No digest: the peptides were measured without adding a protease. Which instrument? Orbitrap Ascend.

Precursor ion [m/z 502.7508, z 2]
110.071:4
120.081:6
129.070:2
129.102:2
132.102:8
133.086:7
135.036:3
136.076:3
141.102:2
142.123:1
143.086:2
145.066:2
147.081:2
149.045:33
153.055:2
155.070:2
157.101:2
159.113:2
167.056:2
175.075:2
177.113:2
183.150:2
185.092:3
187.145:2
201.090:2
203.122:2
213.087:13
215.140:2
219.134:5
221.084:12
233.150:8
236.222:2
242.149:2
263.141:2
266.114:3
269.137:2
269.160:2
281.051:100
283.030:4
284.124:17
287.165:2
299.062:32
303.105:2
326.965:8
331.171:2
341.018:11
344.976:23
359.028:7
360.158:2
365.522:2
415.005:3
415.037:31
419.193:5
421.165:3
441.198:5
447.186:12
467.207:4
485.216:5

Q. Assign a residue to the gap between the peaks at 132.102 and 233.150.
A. Taking the difference yields 101.048, in agreement with threonine (T), residue mass 101.048.

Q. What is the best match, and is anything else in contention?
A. DPAYPDITL
Estimated confidence: high

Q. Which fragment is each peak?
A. {"y1": 132.102, "y2": 233.150, "b2": 213.087, "b3": 284.124, "b4": 447.186, "y2-H2O": 215.140, "b3-H2O": 266.114, "a2": 185.092, "a4": 419.193, "imm Y": 136.076}

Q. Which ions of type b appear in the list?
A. b2, b3 and b4.

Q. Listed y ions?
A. y1 and y2.